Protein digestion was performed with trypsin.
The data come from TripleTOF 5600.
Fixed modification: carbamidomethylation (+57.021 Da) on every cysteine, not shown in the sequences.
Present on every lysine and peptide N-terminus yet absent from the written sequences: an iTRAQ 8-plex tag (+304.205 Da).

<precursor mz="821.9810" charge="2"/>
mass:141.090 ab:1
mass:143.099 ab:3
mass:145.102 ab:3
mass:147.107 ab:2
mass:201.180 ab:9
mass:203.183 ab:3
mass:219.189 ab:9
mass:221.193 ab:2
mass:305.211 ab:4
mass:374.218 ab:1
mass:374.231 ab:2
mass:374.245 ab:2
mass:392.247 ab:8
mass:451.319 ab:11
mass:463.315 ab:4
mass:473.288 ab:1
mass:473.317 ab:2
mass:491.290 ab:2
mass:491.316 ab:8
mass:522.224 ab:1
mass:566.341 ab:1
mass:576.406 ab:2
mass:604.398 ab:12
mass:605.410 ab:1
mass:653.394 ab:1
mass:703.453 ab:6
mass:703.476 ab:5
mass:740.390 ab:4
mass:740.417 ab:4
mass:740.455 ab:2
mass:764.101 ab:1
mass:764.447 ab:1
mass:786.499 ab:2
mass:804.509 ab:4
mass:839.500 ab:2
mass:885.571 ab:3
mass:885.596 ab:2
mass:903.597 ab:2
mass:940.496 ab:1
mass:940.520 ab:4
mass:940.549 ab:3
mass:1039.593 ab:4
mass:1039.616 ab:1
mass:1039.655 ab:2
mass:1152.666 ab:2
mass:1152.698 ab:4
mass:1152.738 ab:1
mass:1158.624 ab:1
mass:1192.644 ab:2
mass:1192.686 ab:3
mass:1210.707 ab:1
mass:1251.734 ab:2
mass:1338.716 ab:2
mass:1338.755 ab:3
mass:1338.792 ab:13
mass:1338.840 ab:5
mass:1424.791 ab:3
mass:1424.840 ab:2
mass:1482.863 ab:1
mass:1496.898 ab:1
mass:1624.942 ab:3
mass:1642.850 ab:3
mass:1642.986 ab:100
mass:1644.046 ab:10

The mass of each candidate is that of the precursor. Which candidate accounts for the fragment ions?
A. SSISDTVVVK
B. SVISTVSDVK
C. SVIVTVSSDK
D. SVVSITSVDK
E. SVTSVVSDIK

Choose C, SVIVTVSSDK. Per candidate, the matched b and y ions number 4 for A, 8 for B, 14 for C, 7 for D and 6 for E.

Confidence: very strong
Assignments: 305.211 [intact tag], 392.247 [b1], 451.319 [y1], 463.315 [a2], 491.316 [b2], 566.341 [y2], 576.406 [a3], 604.398 [b3], 703.476 [b4], 740.417 [y4], 786.499 [b5-H2O], 804.509 [b5], 885.571 [b6-H2O], 903.597 [b6], 940.520 [y6], 1039.593 [y7], 1152.666 [y8], 1192.686 [b9], 1251.734 [y9], 1642.986 [prec]